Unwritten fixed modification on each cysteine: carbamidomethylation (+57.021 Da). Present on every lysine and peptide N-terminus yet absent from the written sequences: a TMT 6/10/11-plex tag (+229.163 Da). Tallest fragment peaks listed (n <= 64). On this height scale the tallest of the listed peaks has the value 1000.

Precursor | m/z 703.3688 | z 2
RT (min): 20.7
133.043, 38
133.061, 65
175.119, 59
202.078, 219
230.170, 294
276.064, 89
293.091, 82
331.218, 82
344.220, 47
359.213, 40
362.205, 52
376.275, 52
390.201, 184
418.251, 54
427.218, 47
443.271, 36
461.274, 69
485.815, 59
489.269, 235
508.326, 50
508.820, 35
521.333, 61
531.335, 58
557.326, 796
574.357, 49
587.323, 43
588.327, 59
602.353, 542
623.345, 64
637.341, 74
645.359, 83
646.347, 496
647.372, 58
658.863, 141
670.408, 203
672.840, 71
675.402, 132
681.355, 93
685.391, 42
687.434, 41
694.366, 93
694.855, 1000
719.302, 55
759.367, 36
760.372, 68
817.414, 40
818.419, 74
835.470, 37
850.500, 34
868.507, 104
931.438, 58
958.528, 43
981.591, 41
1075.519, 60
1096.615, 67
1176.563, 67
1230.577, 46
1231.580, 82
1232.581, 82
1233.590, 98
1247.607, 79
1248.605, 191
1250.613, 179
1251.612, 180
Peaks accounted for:
  133.06 y1
  293.09 y2
  719.30 y6
  1075.52 y9
  331.22 b1
  418.25 b2
  531.34 b3
  687.43 b4
  443.27 b6++
  557.33 b8++
  637.34 b9++
  276.06 y2-NH3
  670.41 b4-NH3
  868.51 b6-NH3
  981.59 b7-NH3
  1096.62 b8-NH3
  694.37 p-H2O++
  694.86 p-NH3++
  427.22 int(PTLD)
  133.04 Imm-C(cam)
  230.17 cleaved tag
Leading candidate: TSIRPTLDCN - secure, 99%
PTMs: only the fixed ones
Elemental formula: C55[13C]4H101N16[15N]O20S
Theoretical neutral mass: 1404.7234 Da
Mass error: -0.3 ppm
Bonds covered: 7 of 9
Precursor neutral mass: 1404.723 Da
Termini: one end was not made by the enzyme
Stretches of unproven order: P5-T6, L7-D8

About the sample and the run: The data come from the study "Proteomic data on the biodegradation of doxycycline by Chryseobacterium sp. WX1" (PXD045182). Sample source (organism): Chryseobacterium sp. P567. Experimental condition: strain: WX1; material: cells; time: 24 h; medium: doxycycline degradation medium. Digestion of the proteins employed trypsin. Instrument: Orbitrap Exploris 480, HCD.